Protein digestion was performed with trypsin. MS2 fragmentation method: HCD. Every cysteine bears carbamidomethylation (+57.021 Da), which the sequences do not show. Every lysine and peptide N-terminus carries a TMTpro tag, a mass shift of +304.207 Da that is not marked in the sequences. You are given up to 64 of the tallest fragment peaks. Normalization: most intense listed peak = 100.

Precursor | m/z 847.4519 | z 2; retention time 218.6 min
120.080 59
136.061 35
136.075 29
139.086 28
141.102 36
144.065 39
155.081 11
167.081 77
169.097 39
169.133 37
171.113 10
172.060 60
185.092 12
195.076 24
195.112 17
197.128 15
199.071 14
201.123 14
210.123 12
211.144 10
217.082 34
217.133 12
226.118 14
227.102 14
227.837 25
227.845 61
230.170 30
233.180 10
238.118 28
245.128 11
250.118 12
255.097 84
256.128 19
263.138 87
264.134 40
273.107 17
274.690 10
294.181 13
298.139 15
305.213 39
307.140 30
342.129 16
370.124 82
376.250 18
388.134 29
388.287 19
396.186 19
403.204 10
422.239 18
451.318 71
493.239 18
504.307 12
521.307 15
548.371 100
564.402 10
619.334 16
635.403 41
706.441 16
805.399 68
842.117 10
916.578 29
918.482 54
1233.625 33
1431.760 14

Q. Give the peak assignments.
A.
m/z 263.138: y2
m/z 805.399: b5
m/z 120.080: F immonium
m/z 918.482: b6
m/z 305.213: cleaved tag
m/z 1233.625: b9
m/z 376.250: b1
m/z 619.334: b3
m/z 1431.760: b11
m/z 504.307: b2
m/z 245.128: y2-H2O

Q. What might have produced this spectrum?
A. AQDEGLLSDVVPF (0.99)

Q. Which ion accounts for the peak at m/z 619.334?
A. m/z 619.334 is b3: the first 3 residues (AQD), charge 1+.